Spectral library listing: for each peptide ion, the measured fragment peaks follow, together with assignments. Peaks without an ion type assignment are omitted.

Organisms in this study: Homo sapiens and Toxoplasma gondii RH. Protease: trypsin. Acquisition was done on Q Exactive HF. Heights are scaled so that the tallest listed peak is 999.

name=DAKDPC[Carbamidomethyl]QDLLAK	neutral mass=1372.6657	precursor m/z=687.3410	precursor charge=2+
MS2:
129.103	90 "y1-H2O"
147.113	29 "y1"
159.077	25 "a2"
187.072	35 "b2"
218.151	36 "y2"
297.156	23 "b3-H2O"
315.168	33 "b3"
386.151	31 "PC[Carbamidomethyl]Q internal"
412.182	42 "b4-H2O"
430.195	161 "b4"
444.320	47 "y4"
465.686	21 "b8++"
472.750	42 "y8++"
501.176	110 "DPC[Carbamidomethyl]Q internal"
559.349	22 "y5"
594.311	63 "y10++"
614.263	95 "PC[Carbamidomethyl]QDL internal"
670.373	64 "y6-NH3"
678.333	30 "precursor-H2O++"
727.346	102 "PC[Carbamidomethyl]QDLL internal"
847.431	89 "y7"
927.465	54 "y8-NH3"
930.364	121 "b8"
944.490	999 "y8"
1041.513	75 "y9-H2O"
1043.457	102 "b9"
1059.520	366 "y9"
$$$$
Certainty: 0.99